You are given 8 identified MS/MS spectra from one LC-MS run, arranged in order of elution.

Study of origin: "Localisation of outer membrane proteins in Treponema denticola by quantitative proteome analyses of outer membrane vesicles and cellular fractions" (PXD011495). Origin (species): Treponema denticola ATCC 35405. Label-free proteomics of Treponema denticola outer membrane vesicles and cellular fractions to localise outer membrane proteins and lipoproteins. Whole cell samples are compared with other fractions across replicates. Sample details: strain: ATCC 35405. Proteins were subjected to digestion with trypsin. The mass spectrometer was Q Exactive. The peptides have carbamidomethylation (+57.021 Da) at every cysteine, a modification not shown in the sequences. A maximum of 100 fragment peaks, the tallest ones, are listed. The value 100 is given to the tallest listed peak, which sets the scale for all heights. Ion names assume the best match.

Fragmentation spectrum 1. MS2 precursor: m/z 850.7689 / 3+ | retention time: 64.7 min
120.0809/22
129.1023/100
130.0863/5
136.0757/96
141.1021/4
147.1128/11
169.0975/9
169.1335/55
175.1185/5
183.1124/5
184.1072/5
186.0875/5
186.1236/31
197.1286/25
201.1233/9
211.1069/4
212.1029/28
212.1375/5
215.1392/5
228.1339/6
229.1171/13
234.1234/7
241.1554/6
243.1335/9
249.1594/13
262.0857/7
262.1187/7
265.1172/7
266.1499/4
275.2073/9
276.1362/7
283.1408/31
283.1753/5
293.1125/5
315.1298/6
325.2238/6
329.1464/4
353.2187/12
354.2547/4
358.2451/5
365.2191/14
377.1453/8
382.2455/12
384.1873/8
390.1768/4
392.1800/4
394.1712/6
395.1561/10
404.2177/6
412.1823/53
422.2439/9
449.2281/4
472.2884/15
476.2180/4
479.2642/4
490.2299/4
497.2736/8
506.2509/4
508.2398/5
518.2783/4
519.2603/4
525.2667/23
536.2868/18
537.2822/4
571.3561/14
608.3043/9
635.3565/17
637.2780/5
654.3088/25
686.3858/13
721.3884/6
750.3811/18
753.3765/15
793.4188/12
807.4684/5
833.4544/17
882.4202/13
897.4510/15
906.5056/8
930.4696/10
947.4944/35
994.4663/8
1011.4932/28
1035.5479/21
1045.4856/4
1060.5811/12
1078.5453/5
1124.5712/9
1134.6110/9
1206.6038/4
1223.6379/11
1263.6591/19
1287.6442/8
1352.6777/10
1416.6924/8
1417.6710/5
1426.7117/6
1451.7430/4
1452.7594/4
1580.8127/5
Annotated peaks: 120.0809 (F immonium), 129.1023 (y1-H2O), 130.0863 (y1-NH3), 136.0757 (Y immonium), 147.1128 (y1), 169.0975 (b2-NH3), 183.1124 (b4-NH3^2), 186.1236 (b2), 266.1499 (b3-NH3), 275.2073 (y2), 283.1408 (internal PNA), 283.1753 (b3), 315.1298 (internal NAE), 325.2238 (internal KPV), 329.1464 (internal DVN), 358.2451 (y3-CH4SO), 365.2191 (b4-NH3), 377.1453 (internal NFD), 382.2455 (b4), 392.1800 (internal VEY), 412.1823 (internal PNAE), 422.2439 (y3), 449.2281 (y7^2), 472.2884 (y4-CH4SO), 476.2180 (internal NFDV), 479.2642 (internal PVPNA), 490.2299 (internal INFD), 506.2509 (y8^2), 518.2783 (b10^2), 519.2603 (y4-NH3), 525.2667 (internal PNAEI), 536.2868 (y4), 571.3561 (y5-CH4SO), 608.3043 (internal PVPNAE), 635.3565 (y5), 654.3088 (internal PNAEIE), 686.3858 (y6-CH4SO), 750.3811 (y6), 793.4188 (b8), 833.4544 (y7-CH4SO), 897.4510 (y7), 906.5056 (b9), 947.4944 (y8-CH4SO), 994.4663 (y8-NH3), 1011.4932 (y8), 1035.5479 (b10), 1060.5811 (y9-CH4SO), 1124.5712 (y9), 1134.6110 (b11), 1223.6379 (y10-CH4SO), 1263.6591 (b12), 1287.6442 (y10), 1352.6777 (y11-CH4SO), 1416.6924 (y11), 1426.7117 (b13)
Ranked matches:
- GKPVPNAEIEVEYINFDVNM[+15.9949]KK | confident, 99%

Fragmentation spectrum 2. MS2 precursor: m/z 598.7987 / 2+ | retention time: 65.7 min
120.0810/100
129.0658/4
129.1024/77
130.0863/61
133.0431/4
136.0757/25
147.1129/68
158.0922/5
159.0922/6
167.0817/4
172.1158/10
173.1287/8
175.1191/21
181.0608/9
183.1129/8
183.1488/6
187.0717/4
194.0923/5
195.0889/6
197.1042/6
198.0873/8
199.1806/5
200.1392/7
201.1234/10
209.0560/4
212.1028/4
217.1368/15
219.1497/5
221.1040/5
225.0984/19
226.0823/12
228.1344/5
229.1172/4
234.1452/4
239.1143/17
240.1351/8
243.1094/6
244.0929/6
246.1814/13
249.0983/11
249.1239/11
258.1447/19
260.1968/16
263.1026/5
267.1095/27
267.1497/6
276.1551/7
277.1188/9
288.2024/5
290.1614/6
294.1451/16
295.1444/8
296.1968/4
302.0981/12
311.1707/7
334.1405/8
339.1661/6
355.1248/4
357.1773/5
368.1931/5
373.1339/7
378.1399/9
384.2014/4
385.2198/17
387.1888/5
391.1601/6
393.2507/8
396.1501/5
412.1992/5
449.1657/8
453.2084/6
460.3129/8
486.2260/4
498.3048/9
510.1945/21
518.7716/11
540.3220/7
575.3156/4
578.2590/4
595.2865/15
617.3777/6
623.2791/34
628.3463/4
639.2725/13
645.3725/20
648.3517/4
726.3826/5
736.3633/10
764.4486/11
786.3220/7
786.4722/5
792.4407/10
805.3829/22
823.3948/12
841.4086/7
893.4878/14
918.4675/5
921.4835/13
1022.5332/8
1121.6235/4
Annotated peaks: 120.0810 (F immonium), 129.1024 (y1-H2O), 130.0863 (y1-NH3), 147.1129 (y1), 225.0984 (b2-H2O), 226.0823 (b2-NH3), 243.1094 (b2), 246.1814 (y2), 302.0981 (internal DAD), 334.1405 (internal ADF), 339.1661 (b3-NH3), 393.2507 (y3), 412.1992 (y7-H2O^2), 449.1657 (internal DADF), 453.2084 (b4-H2O), 540.3220 (y4), 639.2725 (b6-H2O), 726.3826 (y6), 823.3948 (y7-H2O), 841.4086 (y7)
Ranked matches:
- QNIDADFFVK | confident, 99%
Likely also present: HEENILSLIK/2 at m/z 598.34, with 260.1968 (y2), 267.1095 (b2), 396.1501 (b3), 460.3129 (y4), 510.1945 (b4), 623.2791 (b5), 736.3633 (b6)

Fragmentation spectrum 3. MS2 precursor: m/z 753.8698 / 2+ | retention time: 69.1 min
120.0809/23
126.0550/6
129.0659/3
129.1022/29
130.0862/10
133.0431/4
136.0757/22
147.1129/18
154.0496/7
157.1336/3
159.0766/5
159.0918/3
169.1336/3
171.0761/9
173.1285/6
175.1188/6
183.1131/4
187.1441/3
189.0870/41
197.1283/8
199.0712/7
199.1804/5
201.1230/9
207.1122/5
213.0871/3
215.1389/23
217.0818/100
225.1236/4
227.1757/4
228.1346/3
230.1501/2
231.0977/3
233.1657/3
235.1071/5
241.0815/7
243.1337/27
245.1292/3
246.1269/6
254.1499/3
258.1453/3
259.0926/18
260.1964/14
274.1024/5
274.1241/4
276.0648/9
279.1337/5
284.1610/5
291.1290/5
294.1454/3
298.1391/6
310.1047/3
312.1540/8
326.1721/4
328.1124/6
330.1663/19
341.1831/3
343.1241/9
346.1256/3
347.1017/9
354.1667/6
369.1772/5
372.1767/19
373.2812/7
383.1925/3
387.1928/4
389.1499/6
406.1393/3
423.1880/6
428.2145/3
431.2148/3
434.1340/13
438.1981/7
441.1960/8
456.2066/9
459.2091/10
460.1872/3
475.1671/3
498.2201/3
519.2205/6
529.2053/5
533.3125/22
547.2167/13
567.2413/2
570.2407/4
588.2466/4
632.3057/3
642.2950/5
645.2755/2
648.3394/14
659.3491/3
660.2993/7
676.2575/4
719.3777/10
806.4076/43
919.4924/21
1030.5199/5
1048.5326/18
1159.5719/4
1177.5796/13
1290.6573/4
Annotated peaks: 129.1022 (y1-H2O), 130.0862 (y1-NH3), 133.0431 (C(cam) immonium), 147.1129 (y1), 159.0766 (internal SA), 173.1285 (internal IS-CO), 183.1131 (internal IS-H2O), 189.0870 (a2), 199.0712 (b2-H2O), 199.1804 (internal IL-CO), 201.1230 (internal IS), 215.1389 (internal EI-CO), 217.0818 (b2), 225.1236 (internal EI-H2O), 227.1757 (internal IL), 231.0977 (internal EE-CO), 241.0815 (internal EE-H2O), 243.1337 (internal EI), 246.1269 (internal CI-CO), 259.0926 (internal EE), 260.1964 (y2), 274.1024 (internal SAD), 274.1241 (internal CI), 276.0648 (internal DC), 312.1540 (b3-H2O), 330.1663 (b3), 347.1017 (internal ADC), 354.1667 (internal EIE-H2O), 372.1767 (internal EIE), 373.2812 (y3), 389.1499 (internal DCI), 431.2148 (a4), 434.1340 (internal SADC), 441.1960 (b4-H2O), 459.2091 (b4), 460.1872 (internal ADCI), 533.3125 (y4), 570.2407 (b5-H2O), 588.2466 (b5), 648.3394 (y5), 719.3777 (y6), 806.4076 (y7), 919.4924 (y8), 1030.5199 (y9-H2O), 1048.5326 (y9), 1159.5719 (y10-H2O), 1177.5796 (y10), 1290.6573 (y11)
Ranked matches:
- SEIEEISADCILK | confident, 99%

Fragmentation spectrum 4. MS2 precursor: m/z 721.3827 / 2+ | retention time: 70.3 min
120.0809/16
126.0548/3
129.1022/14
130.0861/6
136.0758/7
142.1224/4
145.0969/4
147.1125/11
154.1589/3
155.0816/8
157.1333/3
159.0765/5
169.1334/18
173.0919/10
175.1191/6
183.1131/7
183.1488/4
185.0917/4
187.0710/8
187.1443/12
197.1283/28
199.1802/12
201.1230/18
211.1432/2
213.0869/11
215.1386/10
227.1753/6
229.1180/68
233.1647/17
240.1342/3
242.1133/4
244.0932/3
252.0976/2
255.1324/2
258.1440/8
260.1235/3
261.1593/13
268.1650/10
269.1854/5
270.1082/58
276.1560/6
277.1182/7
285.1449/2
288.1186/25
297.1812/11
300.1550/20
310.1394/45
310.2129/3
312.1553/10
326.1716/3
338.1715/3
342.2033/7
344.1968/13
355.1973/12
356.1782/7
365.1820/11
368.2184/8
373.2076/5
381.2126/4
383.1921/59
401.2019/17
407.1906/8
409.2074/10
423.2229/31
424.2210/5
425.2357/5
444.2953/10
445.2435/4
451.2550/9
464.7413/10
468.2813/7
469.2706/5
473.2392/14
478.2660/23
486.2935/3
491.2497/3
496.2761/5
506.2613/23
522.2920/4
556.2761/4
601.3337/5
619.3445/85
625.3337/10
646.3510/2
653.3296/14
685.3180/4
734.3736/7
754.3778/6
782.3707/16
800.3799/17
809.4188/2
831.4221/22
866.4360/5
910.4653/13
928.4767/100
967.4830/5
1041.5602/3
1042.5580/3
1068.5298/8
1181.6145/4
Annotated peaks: 120.0809 (F immonium), 129.1022 (y1-H2O), 130.0861 (y1-NH3), 145.0969 (internal AT-CO), 147.1125 (y1), 155.0816 (internal AT-H2O), 159.0765 (internal DA-CO), 169.1334 (internal PV-CO), 173.0919 (internal AT), 183.1488 (internal LP-CO), 185.0917 (internal PD-CO), 187.0710 (internal DA), 187.1443 (internal TL-CO), 197.1283 (internal PV), 201.1230 (a2), 211.1432 (internal LP), 213.0869 (internal PD), 215.1386 (internal TL), 229.1180 (b2), 258.1440 (y2-H2O), 270.1082 (internal DAT-H2O), 276.1560 (y2), 277.1182 (internal FE), 288.1186 (internal DAT), 300.1550 (b3), 310.1394 (internal PPD), 312.1553 (internal DPV), 344.1968 (internal PVF), 373.2076 (a4), 383.1921 (b4-H2O), 401.2019 (b4), 407.1906 (internal PPDP), 409.2074 (internal PDPV), 423.2229 (y3), 464.7413 (y8^2), 473.2392 (internal PVFE), 496.2761 (b5-H2O), 506.2613 (internal PPDPV), 522.2920 (y4), 556.2761 (internal PDPVF), 601.3337 (y5-H2O), 619.3445 (y5), 653.3296 (internal PPDPVF), 685.3180 (internal PDPVFE), 734.3736 (y6), 831.4221 (y7), 910.4653 (y8-H2O), 928.4767 (y8), 1041.5602 (y9), 1042.5580 (y9 isotope)
Ranked matches:
- LDATLPPDPVFEK | confident, 99%

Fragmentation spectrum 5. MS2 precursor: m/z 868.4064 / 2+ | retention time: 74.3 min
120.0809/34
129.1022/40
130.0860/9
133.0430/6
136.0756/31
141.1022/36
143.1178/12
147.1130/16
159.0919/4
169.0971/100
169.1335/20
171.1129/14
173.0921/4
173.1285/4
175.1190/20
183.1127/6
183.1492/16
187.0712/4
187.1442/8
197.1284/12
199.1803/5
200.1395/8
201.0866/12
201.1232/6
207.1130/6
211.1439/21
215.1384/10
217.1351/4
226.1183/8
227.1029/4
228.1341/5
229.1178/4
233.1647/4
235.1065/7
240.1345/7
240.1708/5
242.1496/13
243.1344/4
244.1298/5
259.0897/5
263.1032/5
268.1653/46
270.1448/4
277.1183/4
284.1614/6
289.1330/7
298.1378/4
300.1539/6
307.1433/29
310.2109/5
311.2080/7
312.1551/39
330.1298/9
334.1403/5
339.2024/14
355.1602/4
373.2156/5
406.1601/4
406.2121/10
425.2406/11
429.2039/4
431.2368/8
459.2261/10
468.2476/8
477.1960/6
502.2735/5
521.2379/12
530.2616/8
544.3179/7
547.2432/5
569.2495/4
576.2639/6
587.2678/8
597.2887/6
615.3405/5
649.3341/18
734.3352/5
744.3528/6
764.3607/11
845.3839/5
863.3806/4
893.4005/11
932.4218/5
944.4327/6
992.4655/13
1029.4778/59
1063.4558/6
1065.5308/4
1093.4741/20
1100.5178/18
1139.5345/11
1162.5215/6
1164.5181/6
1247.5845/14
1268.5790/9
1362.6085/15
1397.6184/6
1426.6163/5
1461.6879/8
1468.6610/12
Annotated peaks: 120.0809 (F immonium), 133.0430 (C(cam) immonium), 175.1190 (y1), 183.1492 (a2), 211.1439 (b2), 310.2109 (b3), 425.2406 (b4), 547.2432 (y9^2), 932.4218 (y8-CH4SO), 1029.4778 (y9-CH4SO), 1093.4741 (y9), 1100.5178 (y10-CH4SO), 1164.5181 (y10), 1247.5845 (y11-CH4SO), 1362.6085 (y12-CH4SO), 1426.6163 (y12), 1461.6879 (y13-CH4SO)
Ranked matches:
- LPVDFAPSCM[+15.9949]GQLER | fairly confident, 90%

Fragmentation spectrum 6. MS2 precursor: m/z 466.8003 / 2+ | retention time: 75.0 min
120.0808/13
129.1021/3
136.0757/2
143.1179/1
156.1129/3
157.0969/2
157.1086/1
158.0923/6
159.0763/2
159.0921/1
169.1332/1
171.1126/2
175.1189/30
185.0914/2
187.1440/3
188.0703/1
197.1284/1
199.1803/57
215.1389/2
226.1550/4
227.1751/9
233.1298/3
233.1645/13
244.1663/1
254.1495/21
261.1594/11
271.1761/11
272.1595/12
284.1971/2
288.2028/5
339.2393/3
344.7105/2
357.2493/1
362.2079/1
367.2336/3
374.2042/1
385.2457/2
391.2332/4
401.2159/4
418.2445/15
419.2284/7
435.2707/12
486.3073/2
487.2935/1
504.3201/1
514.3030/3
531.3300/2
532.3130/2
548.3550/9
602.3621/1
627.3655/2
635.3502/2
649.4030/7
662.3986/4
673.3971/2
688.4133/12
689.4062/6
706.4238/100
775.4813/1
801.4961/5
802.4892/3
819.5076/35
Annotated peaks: 120.0808 (F immonium), 143.1179 (internal LG-CO), 157.1086 (y1-H2O), 158.0923 (y1-NH3), 159.0763 (internal GT), 171.1126 (internal LG), 175.1189 (y1), 187.1440 (internal TI-CO), 197.1284 (internal TI-H2O), 199.1803 (a2), 215.1389 (internal TI), 227.1751 (b2), 233.1645 (internal IF-CO), 254.1495 (internal LGT-H2O), 261.1594 (internal IF), 271.1761 (y2-NH3), 272.1595 (internal LGT), 284.1971 (b3), 288.2028 (y2), 344.7105 (y6-H2O^2), 357.2493 (a4), 362.2079 (internal TIF), 367.2336 (b4-H2O), 385.2457 (b4), 418.2445 (y3-NH3), 419.2284 (internal GTIF), 435.2707 (y3), 531.3300 (y4-NH3), 548.3550 (y4), 649.4030 (y5), 688.4133 (y6-H2O), 706.4238 (y6), 801.4961 (y7-H2O), 802.4892 (y7-NH3), 819.5076 (y7)
Ranked matches:
- ILGTIFLR | confident, 99%

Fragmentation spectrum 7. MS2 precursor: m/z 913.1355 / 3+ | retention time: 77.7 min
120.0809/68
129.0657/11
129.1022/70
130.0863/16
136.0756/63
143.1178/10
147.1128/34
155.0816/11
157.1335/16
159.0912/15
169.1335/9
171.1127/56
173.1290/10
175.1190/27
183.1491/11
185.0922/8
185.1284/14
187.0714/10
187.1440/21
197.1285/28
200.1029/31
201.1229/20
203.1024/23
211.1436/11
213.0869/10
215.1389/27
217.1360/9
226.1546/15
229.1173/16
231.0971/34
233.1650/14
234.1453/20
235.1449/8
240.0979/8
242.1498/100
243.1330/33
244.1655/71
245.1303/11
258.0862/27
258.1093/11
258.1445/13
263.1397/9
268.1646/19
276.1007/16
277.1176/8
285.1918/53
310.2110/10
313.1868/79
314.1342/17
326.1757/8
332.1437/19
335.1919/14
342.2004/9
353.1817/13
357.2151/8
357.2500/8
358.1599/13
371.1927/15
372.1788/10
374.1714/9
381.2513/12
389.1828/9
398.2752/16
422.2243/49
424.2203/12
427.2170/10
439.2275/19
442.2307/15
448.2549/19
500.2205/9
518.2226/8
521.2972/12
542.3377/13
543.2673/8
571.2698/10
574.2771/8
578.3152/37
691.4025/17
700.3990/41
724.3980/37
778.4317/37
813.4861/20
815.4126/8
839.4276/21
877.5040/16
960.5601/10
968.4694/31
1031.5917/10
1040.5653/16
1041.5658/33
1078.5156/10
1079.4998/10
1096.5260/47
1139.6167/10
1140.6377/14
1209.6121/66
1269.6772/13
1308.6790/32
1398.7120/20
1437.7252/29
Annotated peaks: 120.0809 (F immonium), 129.1022 (y1-H2O), 130.0863 (y1-NH3), 136.0756 (Y immonium), 147.1128 (y1), 203.1024 (a2), 213.0869 (b2-H2O), 226.1546 (y2-H2O), 231.0971 (b2), 242.1498 (internal AGL), 244.1655 (y2), 258.1093 (internal DAA), 268.1646 (internal GLP), 313.1868 (y7-H2O^2), 314.1342 (b3-H2O), 332.1437 (b3), 353.1817 (internal LEQ-H2O), 357.2500 (y3), 371.1927 (internal LEQ), 427.2170 (b4-H2O), 542.3377 (y6), 574.2771 (b5), 700.3990 (y8), 813.4861 (y9), 815.4126 (b7), 960.5601 (y10), 1031.5917 (y11), 1437.7252 (y15)
Ranked matches:
- TETLEQLLKEDGYDAAFIGTGAGLPK | confident, 99%

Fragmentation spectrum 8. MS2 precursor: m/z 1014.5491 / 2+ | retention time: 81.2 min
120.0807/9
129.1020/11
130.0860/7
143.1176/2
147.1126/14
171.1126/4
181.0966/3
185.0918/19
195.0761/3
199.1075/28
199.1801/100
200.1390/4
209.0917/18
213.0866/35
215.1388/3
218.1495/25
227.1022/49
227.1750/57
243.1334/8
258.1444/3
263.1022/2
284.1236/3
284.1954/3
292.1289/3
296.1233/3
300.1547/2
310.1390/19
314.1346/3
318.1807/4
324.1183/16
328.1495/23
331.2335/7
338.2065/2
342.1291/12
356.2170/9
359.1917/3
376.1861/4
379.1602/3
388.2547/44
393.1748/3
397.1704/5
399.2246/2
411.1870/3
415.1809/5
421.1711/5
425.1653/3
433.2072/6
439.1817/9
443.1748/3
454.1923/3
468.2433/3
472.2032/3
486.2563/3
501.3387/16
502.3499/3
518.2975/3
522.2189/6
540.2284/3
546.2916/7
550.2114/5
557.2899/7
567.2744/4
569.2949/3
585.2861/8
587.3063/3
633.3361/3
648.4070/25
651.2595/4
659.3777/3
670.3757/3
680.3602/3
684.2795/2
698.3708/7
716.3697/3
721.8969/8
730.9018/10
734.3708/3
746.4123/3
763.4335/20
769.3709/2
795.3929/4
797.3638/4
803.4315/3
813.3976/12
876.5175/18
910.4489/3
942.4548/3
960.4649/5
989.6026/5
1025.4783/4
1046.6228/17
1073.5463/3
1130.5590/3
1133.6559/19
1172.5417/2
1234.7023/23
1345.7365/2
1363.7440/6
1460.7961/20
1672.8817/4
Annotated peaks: 120.0807 (F immonium), 129.1020 (y1-H2O), 130.0860 (y1-NH3), 143.1176 (internal GL-CO), 147.1126 (y1), 171.1126 (internal GL), 185.0918 (internal PD-CO), 199.1075 (internal EP-CO), 199.1801 (a2), 200.1390 (y2-H2O), 209.0917 (internal EP-H2O), 213.0866 (internal PD), 215.1388 (internal IE-CO), 218.1495 (y2), 227.1022 (internal EP), 227.1750 (b2), 243.1334 (internal IE), 258.1444 (internal SGL), 263.1022 (internal DF), 284.1954 (internal GLL), 310.1390 (internal PDP), 318.1807 (internal FIG), 324.1183 (internal EPD-H2O), 328.1495 (internal PET), 331.2335 (y3), 338.2065 (b3-H2O), 342.1291 (internal EPD), 356.2170 (b3), 359.1917 (internal TSGL), 376.1861 (internal LDF), 388.2547 (y4), 399.2246 (internal GLLD), 415.1809 (internal PETS), 433.2072 (internal DFIG), 439.1817 (internal EPDP), 443.1748 (internal DPET), 472.2032 (internal PETSG), 501.3387 (y5), 540.2284 (internal PDPET), 585.2861 (internal PETSGL), 648.4070 (y6), 721.8969 (y14-H2O^2), 730.9018 (y14^2), 746.4123 (y7-NH3), 763.4335 (y7), 876.5175 (y8), 989.6026 (y9), 1046.6228 (y10), 1133.6559 (y11), 1234.7023 (y12), 1345.7365 (y13-H2O), 1363.7440 (y13), 1460.7961 (y14), 1672.8817 (y16)
Ranked matches:
- LIEPDPETSGLLDFIGLAK | confident, 99%